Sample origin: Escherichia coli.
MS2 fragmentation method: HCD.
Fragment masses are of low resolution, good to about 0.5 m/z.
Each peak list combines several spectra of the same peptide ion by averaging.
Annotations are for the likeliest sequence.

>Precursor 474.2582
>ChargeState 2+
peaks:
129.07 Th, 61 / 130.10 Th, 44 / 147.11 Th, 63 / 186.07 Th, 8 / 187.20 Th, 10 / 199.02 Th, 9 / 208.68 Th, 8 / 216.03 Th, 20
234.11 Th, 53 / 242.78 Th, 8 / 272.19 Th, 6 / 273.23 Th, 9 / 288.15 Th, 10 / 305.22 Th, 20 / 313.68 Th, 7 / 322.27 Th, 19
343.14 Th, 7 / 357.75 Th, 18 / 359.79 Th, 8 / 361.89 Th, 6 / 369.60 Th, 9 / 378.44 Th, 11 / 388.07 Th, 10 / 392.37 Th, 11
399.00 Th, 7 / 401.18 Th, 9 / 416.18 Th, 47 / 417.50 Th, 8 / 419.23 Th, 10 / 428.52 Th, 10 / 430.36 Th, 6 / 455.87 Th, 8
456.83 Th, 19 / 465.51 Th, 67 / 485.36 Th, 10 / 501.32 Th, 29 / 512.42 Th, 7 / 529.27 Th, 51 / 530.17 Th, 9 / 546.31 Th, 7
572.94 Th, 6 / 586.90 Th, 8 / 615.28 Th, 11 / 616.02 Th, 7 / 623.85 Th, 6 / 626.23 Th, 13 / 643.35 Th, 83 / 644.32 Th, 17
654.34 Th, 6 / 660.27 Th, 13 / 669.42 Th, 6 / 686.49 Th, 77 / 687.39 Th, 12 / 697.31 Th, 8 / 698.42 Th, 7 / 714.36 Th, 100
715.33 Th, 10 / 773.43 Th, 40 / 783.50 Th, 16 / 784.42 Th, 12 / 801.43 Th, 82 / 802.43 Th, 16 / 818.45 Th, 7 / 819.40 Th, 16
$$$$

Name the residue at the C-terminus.
Lysine (K).

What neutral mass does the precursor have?
It is 946.502 Da, since (m/z − 1.00728) × 2 gives that value.

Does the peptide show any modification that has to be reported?
Negative.

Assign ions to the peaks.
- 147.11: y1
- 234.11: y2
- 305.22: y3
- 419.23: y4
- 660.27: y6
- 288.15: b2
- 416.18: b3
- 529.27: b4
- 643.35: b5
- 714.36: b6
- 801.43: b7
- 626.23: b5-NH3
- 697.31: b6-NH3
- 129.07: a1
- 501.32: a4
- 615.28: a5
- 401.18: y4-H2O or b7++
- 465.51: precursor-H2O++
- 530.17: b4 isotope
- 644.32: b5 isotope
- 715.33: b6 isotope
- 802.43: b7 isotope

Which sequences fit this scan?
* RMQINASK, 0.99

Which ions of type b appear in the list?
b2, b3, b4, b5, b6 and b7.

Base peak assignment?
Identity of m/z 714.36: b6 - the first 6 residues (RMQINA), charge 1+.

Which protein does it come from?
Outer membrane lipoprotein RcsF (rcsF, P69411), residues 91 to 98.

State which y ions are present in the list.
y1, y2, y3, y4 and y6.